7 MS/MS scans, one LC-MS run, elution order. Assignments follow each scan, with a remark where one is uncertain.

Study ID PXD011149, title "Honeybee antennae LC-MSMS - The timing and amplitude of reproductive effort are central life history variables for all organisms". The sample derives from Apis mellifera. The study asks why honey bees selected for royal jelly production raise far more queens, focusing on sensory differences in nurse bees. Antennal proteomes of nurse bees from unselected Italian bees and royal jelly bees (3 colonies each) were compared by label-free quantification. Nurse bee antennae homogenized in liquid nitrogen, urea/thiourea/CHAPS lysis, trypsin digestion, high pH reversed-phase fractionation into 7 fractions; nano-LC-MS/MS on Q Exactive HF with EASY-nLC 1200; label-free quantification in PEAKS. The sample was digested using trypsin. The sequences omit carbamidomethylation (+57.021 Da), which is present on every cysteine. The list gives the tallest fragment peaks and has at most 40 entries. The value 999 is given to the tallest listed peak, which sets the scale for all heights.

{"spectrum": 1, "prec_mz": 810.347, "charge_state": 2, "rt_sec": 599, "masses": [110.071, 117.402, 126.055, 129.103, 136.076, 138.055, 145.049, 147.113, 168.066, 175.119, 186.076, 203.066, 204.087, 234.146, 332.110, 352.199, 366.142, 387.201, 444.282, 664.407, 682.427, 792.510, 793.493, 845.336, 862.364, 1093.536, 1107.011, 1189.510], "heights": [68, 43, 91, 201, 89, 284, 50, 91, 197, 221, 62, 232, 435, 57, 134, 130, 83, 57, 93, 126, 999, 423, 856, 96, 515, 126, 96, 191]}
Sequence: SDEVNNVSNNEQDR (0.90)
Intensity explained: 23%; Residues the ladder does not order: S1-D2, N5-V7, S8-D13
Fragment matches:
175.12,y1
203.07,b2
332.11,b3
845.34,y7-NH3
862.36,y7
1189.51,y10

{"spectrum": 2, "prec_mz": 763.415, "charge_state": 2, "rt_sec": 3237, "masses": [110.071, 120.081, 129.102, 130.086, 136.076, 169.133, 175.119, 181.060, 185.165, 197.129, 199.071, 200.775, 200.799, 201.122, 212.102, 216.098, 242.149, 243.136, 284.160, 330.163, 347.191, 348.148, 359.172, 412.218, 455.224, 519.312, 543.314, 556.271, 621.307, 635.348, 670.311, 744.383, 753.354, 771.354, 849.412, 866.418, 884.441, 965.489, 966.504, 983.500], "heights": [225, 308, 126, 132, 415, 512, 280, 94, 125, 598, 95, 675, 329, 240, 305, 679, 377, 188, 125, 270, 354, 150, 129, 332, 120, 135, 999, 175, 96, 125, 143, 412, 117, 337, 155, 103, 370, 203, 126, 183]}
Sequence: TPTQQTNLVPVSQL (0.90)
Intensity explained: 42%; Residues the ladder does not order: T1-Q5, T6-N7, P10-V11, S12-L14
Fragment matches:
242.15,y2-H2O
243.14,y2-NH3
284.16,int PVS
330.16,y3-NH3
347.19,y3
412.22,int PVSQ
455.22,int PTQQ
543.31,y5
556.27,b5
670.31,int PTQQTN
753.35,b7-H2O
771.35,b7
866.42,b8-H2O
884.44,b8
965.49,b9-H2O
966.50,b9-NH3
983.50,b9

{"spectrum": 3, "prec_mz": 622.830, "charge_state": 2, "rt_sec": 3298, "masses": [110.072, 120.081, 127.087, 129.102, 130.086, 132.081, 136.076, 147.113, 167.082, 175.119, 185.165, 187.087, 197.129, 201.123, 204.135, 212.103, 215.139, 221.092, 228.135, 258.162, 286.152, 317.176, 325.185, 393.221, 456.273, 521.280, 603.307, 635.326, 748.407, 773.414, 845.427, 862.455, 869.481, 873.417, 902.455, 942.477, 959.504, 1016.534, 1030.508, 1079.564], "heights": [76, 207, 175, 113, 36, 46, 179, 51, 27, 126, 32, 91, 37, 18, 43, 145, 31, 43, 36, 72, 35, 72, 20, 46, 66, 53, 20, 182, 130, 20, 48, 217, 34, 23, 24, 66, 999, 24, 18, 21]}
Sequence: VWPNINQFAR (0.99)
Intensity explained: 64%; Residues the ladder does not order: V1-W2, F8-A9
Fragment matches:
120.08,Imm-F
175.12,y1
212.10,int PN
228.14,int NI
258.16,a2
286.15,b2
325.19,int PNI
393.22,y3
521.28,y4
635.33,y5
748.41,y6
845.43,y7-NH3
862.46,y7
942.48,y8-NH3
959.50,y8

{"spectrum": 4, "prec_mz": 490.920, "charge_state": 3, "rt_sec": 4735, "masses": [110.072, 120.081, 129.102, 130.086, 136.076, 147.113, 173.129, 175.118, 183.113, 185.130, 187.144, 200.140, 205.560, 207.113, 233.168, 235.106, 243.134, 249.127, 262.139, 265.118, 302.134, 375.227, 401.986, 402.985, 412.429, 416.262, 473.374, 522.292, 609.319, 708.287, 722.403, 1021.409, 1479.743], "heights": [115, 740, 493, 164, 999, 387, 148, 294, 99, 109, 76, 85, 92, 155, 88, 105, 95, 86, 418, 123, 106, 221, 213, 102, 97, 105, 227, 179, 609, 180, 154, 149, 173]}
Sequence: YENIGTALSFLDK (0.99)
Intensity explained: 66%; Residues the ladder does not order: Y1-A7
Fragment matches:
120.08,Imm-F
129.10,y1-H2O
130.09,y1-NH3
136.08,Imm-Y
147.11,y1
185.13,int AL
207.11,int SF-CO
235.11,int SF
262.14,y2
265.12,a2
375.23,y3
522.29,y4
609.32,y5
722.40,y6

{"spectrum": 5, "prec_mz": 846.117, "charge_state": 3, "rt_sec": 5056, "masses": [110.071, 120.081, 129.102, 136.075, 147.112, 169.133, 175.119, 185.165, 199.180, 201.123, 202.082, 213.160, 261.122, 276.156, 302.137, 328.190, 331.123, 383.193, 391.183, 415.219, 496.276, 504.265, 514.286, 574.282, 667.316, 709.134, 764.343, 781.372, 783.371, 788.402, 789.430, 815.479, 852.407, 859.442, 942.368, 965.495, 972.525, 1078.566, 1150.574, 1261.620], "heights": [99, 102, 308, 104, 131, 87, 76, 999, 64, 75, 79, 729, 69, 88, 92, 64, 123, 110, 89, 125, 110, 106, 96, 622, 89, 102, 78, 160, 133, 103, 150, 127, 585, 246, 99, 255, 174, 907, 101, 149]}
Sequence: VLGTEETWHTPSILLATLPESGGK (0.90)
Intensity explained: 45%; Residues the ladder does not order: V1-L2, G3-L14, T17-L18, P19-G23
Fragment matches:
110.07,Imm-H
129.10,y1-H2O
147.11,y1
185.17,a2
202.08,int SGG
213.16,b2
331.12,int ESGG
574.28,y6
788.40,y8
859.44,y9
972.53,y10
Probably co-isolated: VIVDSVLIANYLDEK (2+), giving y4 504.27, b5 514.29, y6 781.37, y7 852.41, y9 1078.57

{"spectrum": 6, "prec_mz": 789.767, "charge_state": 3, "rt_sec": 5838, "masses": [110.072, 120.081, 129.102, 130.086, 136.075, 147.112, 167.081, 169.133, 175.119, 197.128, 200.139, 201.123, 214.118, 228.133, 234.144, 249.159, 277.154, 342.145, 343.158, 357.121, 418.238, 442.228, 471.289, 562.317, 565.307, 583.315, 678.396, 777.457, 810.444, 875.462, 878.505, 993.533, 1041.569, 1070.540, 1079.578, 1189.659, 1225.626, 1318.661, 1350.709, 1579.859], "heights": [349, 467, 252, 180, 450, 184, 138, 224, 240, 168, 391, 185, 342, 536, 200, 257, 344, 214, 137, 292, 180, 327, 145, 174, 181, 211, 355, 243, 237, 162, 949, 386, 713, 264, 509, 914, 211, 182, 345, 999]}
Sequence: RLPTDVQPYHYNIVLSPNLK (0.60)
Fragment matches:
110.07,Imm-H
129.10,y1-H2O
130.09,y1-NH3
136.08,Imm-Y
147.11,y1
175.12,b3-H2O++
471.29,y4
565.31,b5-H2O
583.32,b5
810.44,b7

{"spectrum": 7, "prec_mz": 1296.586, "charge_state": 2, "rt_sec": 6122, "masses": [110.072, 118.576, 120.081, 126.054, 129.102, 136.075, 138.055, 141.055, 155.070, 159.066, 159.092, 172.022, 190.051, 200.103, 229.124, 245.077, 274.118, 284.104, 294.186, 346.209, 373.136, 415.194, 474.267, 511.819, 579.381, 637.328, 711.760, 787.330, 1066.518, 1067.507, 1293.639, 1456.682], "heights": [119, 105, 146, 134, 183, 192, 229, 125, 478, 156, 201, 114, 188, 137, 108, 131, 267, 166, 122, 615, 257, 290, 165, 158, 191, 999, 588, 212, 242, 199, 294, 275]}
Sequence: DWIDEQMAFYNLDNTVYQAQK (0.90)
Intensity explained: 61%; Residues the ladder does not order: D1-I3, D4-Q6, M7-F9, N11-L12, D13-V16, A19-K21
Fragment matches:
120.08,Imm-F
129.10,y1-H2O
136.08,Imm-Y
159.09,Imm-W
200.10,int QA
245.08,int DE
274.12,a2
284.10,b2-H2O
346.21,y3
373.14,int DEQ
415.19,b3
474.27,y4
637.33,y5
787.33,b6
1066.52,y9
1293.64,y11
1456.68,y12